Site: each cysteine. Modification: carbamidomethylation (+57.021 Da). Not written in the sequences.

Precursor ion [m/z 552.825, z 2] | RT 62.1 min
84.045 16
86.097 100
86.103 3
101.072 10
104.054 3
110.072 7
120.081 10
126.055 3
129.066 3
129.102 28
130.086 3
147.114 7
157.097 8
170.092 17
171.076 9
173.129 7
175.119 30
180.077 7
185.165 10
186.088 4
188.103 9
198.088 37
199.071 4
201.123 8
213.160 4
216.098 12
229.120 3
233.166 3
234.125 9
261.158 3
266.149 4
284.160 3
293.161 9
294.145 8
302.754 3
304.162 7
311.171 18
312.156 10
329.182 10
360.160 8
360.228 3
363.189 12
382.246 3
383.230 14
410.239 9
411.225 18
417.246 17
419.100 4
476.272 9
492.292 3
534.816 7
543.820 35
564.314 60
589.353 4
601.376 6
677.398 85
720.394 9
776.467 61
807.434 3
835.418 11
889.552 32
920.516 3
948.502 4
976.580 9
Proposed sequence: QSIVLFLER
How sure: very high, 99%
Alternatives: none in contention
Mods: none; Share of listed intensity explained: 73%; Bond coverage: 8 of 8; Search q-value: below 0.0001; Protein match: Ryanodine receptor (RyR, Q24498); Location: 2594-2602; Observed mass: 1103.635 Da
Ions assigned: 84.045 Imm-E-H2O; 86.097 Imm-L/I; 101.072 a(1); 120.081 Imm-F; 173.129 int(SI-CO); 175.119 y(1); 185.165 int(IV-CO); 188.103 a(2); 198.088 b(2)-H2O; 199.071 b(2)-NH3; 201.123 int(SI); 213.160 int(IV); 216.098 b(2); 233.166 int(LF-CO); 261.158 int(LF); 304.162 y(2); 311.171 b(3)-H2O; 312.156 b(3)-NH3; 329.182 b(3); 360.228 int(VLF); 410.239 b(4)-H2O; 411.225 b(4)-NH3; 417.246 y(3); 543.820 precursor-H2O²⁺; 564.314 y(4); 677.398 y(5); 776.467 y(6); 889.552 y(7); 976.580 y(8)

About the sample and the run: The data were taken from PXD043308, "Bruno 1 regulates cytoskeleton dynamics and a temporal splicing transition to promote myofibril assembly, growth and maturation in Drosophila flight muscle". In terms of species, the sample is from Drosophila melanogaster. Digestion protease: trypsin. Run on Q Exactive HF, fragmented with HCD.